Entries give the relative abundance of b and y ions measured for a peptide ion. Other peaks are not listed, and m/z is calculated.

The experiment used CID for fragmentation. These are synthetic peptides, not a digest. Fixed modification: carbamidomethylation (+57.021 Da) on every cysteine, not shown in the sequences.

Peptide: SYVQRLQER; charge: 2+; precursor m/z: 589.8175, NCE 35
175.119 18 y(1)
251.103 34 b(2)
273.156 1 y(4)^2+
304.162 10 y(2)
350.171 9 b(3)
351.206 3 y(5)^2+
374.211 1 b(6)^2+
415.236 11 y(6)^2+
432.220 20 y(3)
438.240 1 b(7)^2+
464.770 10 y(7)^2+
478.230 2 b(4)
502.762 2 b(8)^2+
545.304 46 y(4)
546.301 13 y(8)^2+
634.331 23 b(5)
701.405 2 y(5)
747.415 16 b(6)
829.464 2 y(6)
875.473 29 b(7)
928.532 2 y(7)
1004.516 100 b(8)
1091.596 1 y(8)

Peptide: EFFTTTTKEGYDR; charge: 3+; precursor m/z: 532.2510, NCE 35
175.119 4 y(1)
227.108 1 y(3)^2+
255.619 5 y(4)^2+
277.118 3 b(2)
290.146 7 y(2)
320.140 2 y(5)^2+
384.188 14 y(6)^2+
424.187 1 b(3)
434.712 20 y(7)^2+
453.209 25 y(3)
478.740 1 b(8)^2+
485.235 42 y(8)^2+
510.231 56 y(4)
525.234 9 b(4)
535.759 3 y(9)^2+
543.261 1 b(9)^2+
586.283 100 y(10)^2+
626.282 1 b(5)
639.273 35 y(5)
653.304 1 b(11)^2+
659.817 52 y(11)^2+
727.330 1 b(6)
733.352 1 y(12)^2+
767.368 2 y(6)
828.377 1 b(7)
868.416 3 y(7)
956.472 1 b(8)
1070.511 1 y(9)
1085.515 1 b(9)

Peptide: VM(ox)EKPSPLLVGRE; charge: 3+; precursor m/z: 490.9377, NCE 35
148.060 1 y(1)
152.584 1 y(2)^2+
230.629 5 y(4)^2+
247.111 6 b(2)
287.171 10 y(5)^2+
301.154 1 b(5)^2+
304.162 1 y(2)
343.713 1 y(6)^2+
344.670 1 b(6)^2+
361.183 77 y(3)
376.154 4 b(3)
392.240 17 y(7)^2+
393.197 18 b(7)^2+
435.756 41 y(8)^2+
449.739 55 b(8)^2+
460.251 100 y(4)
484.282 1 y(9)^2+
504.249 6 b(4)
506.281 56 b(9)^2+
548.330 5 y(10)^2+
555.815 30 b(10)^2+
573.336 78 y(5)
584.326 1 b(11)^2+
601.301 1 b(5)
612.851 41 y(11)^2+
662.376 5 b(12)^2+
686.369 35 y(12)^2+
686.420 35 y(6)
688.333 10 b(6)
783.472 3 y(7)
785.386 1 b(7)
870.504 1 y(8)
898.470 18 b(8)
967.557 3 y(9)
1011.554 7 b(9)
1167.644 1 b(11)

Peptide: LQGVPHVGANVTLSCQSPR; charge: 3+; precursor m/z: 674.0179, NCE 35
242.150 13 b(2)
244.135 1 y(4)^2+
272.172 10 y(2)
299.171 3 b(3)
316.679 1 b(6)^2+
324.150 2 y(5)^2+
359.204 12 y(3)
366.214 1 b(7)^2+
367.666 3 y(6)^2+
394.724 1 b(8)^2+
398.240 9 b(4)
424.208 5 y(7)^2+
430.243 2 b(9)^2+
474.732 6 y(8)^2+
487.262 16 y(4)
487.264 16 b(10)^2+
495.293 1 b(5)
536.799 26 b(11)^2+
581.288 3 y(10)^2+
587.322 25 b(12)^2+
616.806 2 y(11)^2+
632.352 3 b(6)
643.864 33 b(13)^2+
645.317 3 y(12)^2+
647.293 22 y(5)
687.380 4 b(14)^2+
694.851 2 y(13)^2+
731.420 3 b(7)
734.325 50 y(6)
763.381 1 y(14)^2+
767.396 7 b(15)^2+
788.441 2 b(8)
811.907 45 y(15)^2+
831.425 20 b(16)^2+
847.409 23 y(7)
859.478 1 b(9)
861.441 4 y(16)^2+
874.941 21 b(17)^2+
889.952 100 y(17)^2+
923.467 1 b(18)^2+
948.457 21 y(8)
953.981 3 y(18)^2+
973.521 2 b(10)
1047.525 3 y(9)
1072.590 6 b(11)
1161.568 1 y(10)
1173.637 3 b(12)
1232.605 1 y(11)
1286.722 1 b(13)
1289.627 1 y(12)
1373.754 1 b(14)
1533.784 1 b(15)
1622.807 1 y(15)

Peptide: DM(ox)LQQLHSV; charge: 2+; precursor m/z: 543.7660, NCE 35
205.118 8 y(2)
228.134 5 y(4)^2+
263.070 80 b(2)
292.164 1 y(5)^2+
342.177 66 y(3)
356.193 1 y(6)^2+
376.154 43 b(3)
412.735 4 y(7)^2+
441.711 11 b(7)^2+
455.261 45 y(4)
485.227 34 b(8)^2+
486.253 31 y(8)^2+
504.212 47 b(4)
583.320 90 y(5)
632.271 24 b(5)
711.378 64 y(6)
745.355 41 b(6)
824.462 100 y(7)
882.414 14 b(7)
969.446 2 b(8)
971.498 1 y(8)

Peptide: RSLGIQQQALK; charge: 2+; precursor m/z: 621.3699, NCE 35
244.140 2 b(2)
260.197 19 y(2)
328.198 4 b(6)^2+
331.234 14 y(3)
357.224 4 b(3)
392.227 10 b(7)^2+
414.246 10 b(4)
443.261 3 y(8)^2+
456.257 25 b(8)^2+
459.293 9 y(4)
491.775 59 b(9)^2+
499.803 8 y(9)^2+
527.330 41 b(5)
543.319 1 y(10)^2+
548.317 7 b(10)^2+
587.351 10 y(5)
655.389 35 b(6)
715.410 10 y(6)
783.447 30 b(7)
828.494 1 y(7)
885.515 8 y(8)
911.506 35 b(8)
982.543 100 b(9)
998.599 3 y(9)
1085.631 15 y(10)
1095.627 95 b(10)

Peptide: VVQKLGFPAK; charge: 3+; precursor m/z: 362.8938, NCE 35
109.579 1 y(2)^2+
147.113 1 y(1)
158.105 1 y(3)^2+
199.144 27 b(2)
218.150 1 y(2)
228.152 1 b(4)^2+
231.639 1 y(4)^2+
260.150 1 y(5)^2+
284.694 2 b(5)^2+
313.205 1 b(6)^2+
315.203 8 y(3)
316.692 3 y(6)^2+
327.203 2 b(3)
380.739 6 y(7)^2+
386.739 1 b(7)^2+
435.266 1 b(8)^2+
444.769 100 y(8)^2+
455.298 1 b(4)
462.271 2 y(4)
470.784 1 b(9)^2+
494.303 44 y(9)^2+
519.293 4 y(5)
568.382 1 b(5)
625.403 1 b(6)
632.377 2 y(6)
760.472 1 y(7)
772.472 1 b(7)

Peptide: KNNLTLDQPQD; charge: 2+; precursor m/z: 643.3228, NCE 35
243.145 1 b(2)
262.103 4 y(2)
286.164 1 b(5)^2+
357.188 1 b(3)
359.156 77 y(3)
400.219 1 b(7)^2+
464.248 1 b(8)^2+
470.272 22 b(4)
487.215 17 y(4)
512.775 2 b(9)^2+
571.320 21 b(5)
576.804 35 b(10)^2+
602.242 15 y(5)
684.404 32 b(6)
715.326 19 y(6)
799.431 40 b(7)
816.373 27 y(7)
927.489 100 b(8)
929.457 5 y(8)
1024.542 5 b(9)
1043.500 2 y(9)
1152.601 1 b(10)
1157.543 1 y(10)

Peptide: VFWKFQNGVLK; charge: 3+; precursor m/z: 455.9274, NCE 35
147.113 1 y(1)
180.136 1 y(3)^2+
247.144 8 b(2)
260.197 1 y(2)
265.668 1 y(5)^2+
281.163 1 b(4)^2+
329.698 1 y(6)^2+
354.697 1 b(5)^2+
359.265 1 y(3)
403.232 1 y(7)^2+
416.287 1 y(4)
418.726 1 b(6)^2+
433.223 1 b(3)
467.279 2 y(8)^2+
475.748 1 b(7)^2+
504.259 1 b(8)^2+
530.330 1 y(5)
553.793 1 b(9)^2+
560.319 100 y(9)^2+
610.335 1 b(10)^2+
633.853 11 y(10)^2+
658.388 1 y(6)
708.387 1 b(5)
805.457 1 y(7)
836.445 1 b(6)
933.552 1 y(8)
1007.510 1 b(8)
1106.578 1 b(9)

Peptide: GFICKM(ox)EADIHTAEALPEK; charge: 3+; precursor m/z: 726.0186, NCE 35
205.097 1 b(2)
276.155 3 y(2)
279.168 1 y(5)^2+
318.181 5 b(3)
373.208 51 y(3)
377.175 1 b(6)^2+
379.208 1 y(7)^2+
441.696 1 b(7)^2+
477.215 2 b(8)^2+
478.212 5 b(4)
486.292 13 y(4)
498.261 25 y(9)^2+
534.728 6 b(9)^2+
554.803 100 y(10)^2+
557.329 20 y(5)
591.270 7 b(10)^2+
606.307 5 b(5)
612.317 7 y(11)^2+
647.836 22 y(12)^2+
659.800 38 b(11)^2+
686.372 18 y(6)
710.323 29 b(12)^2+
712.357 5 y(13)^2+
745.842 6 b(13)^2+
753.342 5 b(6)
757.409 34 y(7)
810.363 19 b(14)^2+
845.882 33 b(15)^2+
849.922 16 y(15)^2+
858.457 85 y(8)
882.385 12 b(7)
902.424 47 b(16)^2+
929.937 27 y(16)^2+
950.950 3 b(17)^2+
953.422 7 b(8)
986.479 11 y(17)^2+
995.516 22 y(9)
1015.471 9 b(18)^2+
1068.449 93 b(9)
1108.600 3 y(10)
1181.533 21 b(10)
1223.627 2 y(11)
1294.664 1 y(12)
1318.592 1 b(11)
1423.706 1 y(13)
1490.677 1 b(13)
1570.742 1 y(14)
1690.756 1 b(15)
1803.840 1 b(16)

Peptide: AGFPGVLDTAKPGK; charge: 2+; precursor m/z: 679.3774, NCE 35
204.134 1 y(2)
276.134 1 b(3)
301.187 13 y(3)
373.187 1 b(4)
415.243 1 y(8)^2+
429.282 4 y(4)
430.208 2 b(5)
493.287 1 y(10)^2+
500.319 2 y(5)
529.277 8 b(6)
529.287 8 b(11)^2+
541.814 100 y(11)^2+
577.814 1 b(12)^2+
601.367 9 y(6)
606.325 3 b(13)^2+
615.348 18 y(12)^2+
642.361 6 b(7)
643.859 3 y(13)^2+
716.394 10 y(7)
757.388 4 b(8)
829.478 16 y(8)
858.436 1 b(9)
928.546 3 y(9)
929.473 8 b(10)
985.568 5 y(10)
1057.568 11 b(11)
1082.620 12 y(11)
1154.620 1 b(12)
1211.642 1 b(13)
1229.689 2 y(12)
1286.710 1 y(13)

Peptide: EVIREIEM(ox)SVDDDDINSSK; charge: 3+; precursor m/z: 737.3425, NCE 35
218.114 1 y(4)^2+
229.118 1 b(2)
234.145 1 y(2)
249.655 1 b(4)^2+
274.656 1 y(5)^2+
314.177 1 b(5)^2+
321.177 2 y(3)
332.169 1 y(6)^2+
342.202 1 b(3)
435.220 8 y(4)
435.240 8 b(7)^2+
447.196 1 y(8)^2+
498.303 1 b(4)
504.709 1 y(9)^2+
508.758 5 b(8)^2+
548.304 2 y(5)
552.274 21 b(9)^2+
554.244 1 y(10)^2+
597.760 1 y(11)^2+
601.808 18 b(10)^2+
627.346 1 b(5)
659.321 6 b(11)^2+
663.331 5 y(6)
671.277 3 y(12)^2+
716.835 3 b(12)^2+
740.430 1 b(6)
774.348 2 b(13)^2+
778.358 4 y(7)
831.862 4 b(14)^2+
869.473 4 b(7)
888.404 12 b(15)^2+
893.385 8 y(8)
988.941 3 b(17)^2+
991.455 7 y(17)^2+
1008.412 100 y(9)
1016.508 2 b(8)
1032.457 3 b(18)^2+
1040.989 1 y(18)^2+
1103.540 5 b(9)
1107.480 2 y(10)
1194.512 1 y(11)
1202.609 2 b(10)
1317.635 1 b(11)
1341.547 1 y(12)
1547.689 1 b(13)
1662.716 1 b(14)

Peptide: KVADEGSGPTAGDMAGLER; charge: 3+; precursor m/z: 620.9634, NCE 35
175.119 1 y(1)
209.126 1 y(3)^2+
228.171 1 b(2)
272.142 1 b(5)^2+
299.208 4 b(3)
304.162 13 y(2)
338.676 4 y(6)^2+
344.169 1 b(7)^2+
396.189 3 y(7)^2+
414.235 8 b(4)
417.246 11 y(3)
421.206 1 b(9)^2+
424.700 5 y(8)^2+
460.219 13 y(9)^2+
471.730 13 b(10)^2+
474.267 100 y(4)
507.249 31 b(11)^2+
535.759 18 b(12)^2+
543.277 8 b(5)
545.304 59 y(5)
559.269 15 y(11)^2+
587.780 8 y(12)^2+
593.273 45 b(13)^2+
600.299 7 b(6)
631.296 1 y(13)^2+
658.793 45 b(14)^2+
659.806 7 y(14)^2+
676.345 29 y(6)
687.331 6 b(7)
694.312 76 b(15)^2+
722.822 10 b(16)^2+
724.328 3 y(15)^2+
744.352 12 b(8)
779.364 16 b(17)^2+
781.841 3 y(16)^2+
791.372 22 y(7)
841.405 1 b(9)
843.886 6 b(18)^2+
848.393 91 y(8)
919.430 10 y(9)
942.453 10 b(10)
1013.490 4 b(11)
1020.478 2 y(10)
1070.511 2 b(12)
1117.531 1 y(11)
1174.552 1 y(12)
1185.538 3 b(13)
1261.584 1 y(13)
1316.579 1 b(14)

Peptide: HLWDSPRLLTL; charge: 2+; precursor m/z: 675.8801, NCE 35
233.150 1 y(2)
251.150 40 b(2)
308.213 1 y(5)^2+
320.148 1 b(5)^2+
346.234 1 y(3)
356.739 1 y(6)^2+
400.255 1 y(7)^2+
437.230 7 b(3)
446.725 1 b(7)^2+
459.318 1 y(4)
503.267 2 b(8)^2+
550.809 1 y(9)^2+
552.257 19 b(4)
559.809 14 b(9)^2+
607.351 2 y(10)^2+
610.333 17 b(10)^2+
615.419 1 y(5)
639.289 4 b(5)
712.472 10 y(6)
736.341 1 b(6)
799.504 35 y(7)
892.442 1 b(7)
914.531 27 y(8)
1005.526 1 b(8)
1100.610 100 y(9)
1118.611 3 b(9)
1213.694 11 y(10)
1219.658 1 b(10)